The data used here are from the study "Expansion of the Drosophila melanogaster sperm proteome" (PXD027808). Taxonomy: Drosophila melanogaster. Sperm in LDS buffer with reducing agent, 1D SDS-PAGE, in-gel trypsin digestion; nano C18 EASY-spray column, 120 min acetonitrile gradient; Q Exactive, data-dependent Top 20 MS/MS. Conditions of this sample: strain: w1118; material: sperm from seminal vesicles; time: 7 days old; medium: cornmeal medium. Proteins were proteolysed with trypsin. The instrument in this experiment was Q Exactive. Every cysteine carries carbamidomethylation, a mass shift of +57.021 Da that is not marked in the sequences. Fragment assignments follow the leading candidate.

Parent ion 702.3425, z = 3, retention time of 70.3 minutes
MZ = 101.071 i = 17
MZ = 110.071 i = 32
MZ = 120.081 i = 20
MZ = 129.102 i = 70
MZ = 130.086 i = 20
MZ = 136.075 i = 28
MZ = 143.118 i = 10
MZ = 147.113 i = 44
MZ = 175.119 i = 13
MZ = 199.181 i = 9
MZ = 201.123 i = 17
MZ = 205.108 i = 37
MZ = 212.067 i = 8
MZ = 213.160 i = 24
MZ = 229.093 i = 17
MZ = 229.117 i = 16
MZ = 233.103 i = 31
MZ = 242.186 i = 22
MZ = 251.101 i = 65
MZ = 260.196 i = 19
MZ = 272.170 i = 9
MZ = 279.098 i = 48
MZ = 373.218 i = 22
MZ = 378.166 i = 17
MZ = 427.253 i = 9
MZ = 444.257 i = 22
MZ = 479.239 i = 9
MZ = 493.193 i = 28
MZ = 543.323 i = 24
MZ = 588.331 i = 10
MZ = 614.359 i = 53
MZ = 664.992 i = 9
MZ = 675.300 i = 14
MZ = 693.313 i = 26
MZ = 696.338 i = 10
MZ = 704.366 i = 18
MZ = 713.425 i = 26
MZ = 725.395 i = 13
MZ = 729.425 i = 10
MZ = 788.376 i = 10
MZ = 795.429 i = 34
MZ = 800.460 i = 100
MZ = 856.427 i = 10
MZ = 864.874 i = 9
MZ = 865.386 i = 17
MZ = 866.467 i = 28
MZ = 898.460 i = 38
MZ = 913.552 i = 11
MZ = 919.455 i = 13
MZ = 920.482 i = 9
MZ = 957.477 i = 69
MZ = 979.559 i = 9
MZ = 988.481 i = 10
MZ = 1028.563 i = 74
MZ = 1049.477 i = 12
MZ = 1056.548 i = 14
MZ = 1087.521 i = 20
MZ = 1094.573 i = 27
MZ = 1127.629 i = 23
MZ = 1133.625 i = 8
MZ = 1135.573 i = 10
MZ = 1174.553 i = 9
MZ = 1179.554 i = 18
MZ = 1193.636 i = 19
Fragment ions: 147.11 is y1 +K; 260.20 is y2 +L; 588.33 is y5 +NDV; 725.40 is y6 +H; 856.43 is y7 +M; 957.48 is y8 +T; 479.24 is y8++; 1056.55 is y9 +V; 693.31 is b6; 1049.48 is b9 +LDQ; 129.10 is y1-H2O; 130.09 is y1-NH3; 242.19 is y2-H2O; 919.46 is y16-NH3++; 233.10 is b2-H2O; 675.30 is b6-H2O; 788.38 is b7-H2O; 864.87 is b15-H2O++; 865.39 is b15-NH3++; 696.34 is prec-H2O+++; 101.07 is imm. Q; 110.07 is imm. H
Sequences that fit:
1. [Acetyl]-AHQGWALDQVTMHNDVLK, 0.35
Neutral mass: 2104.006 Da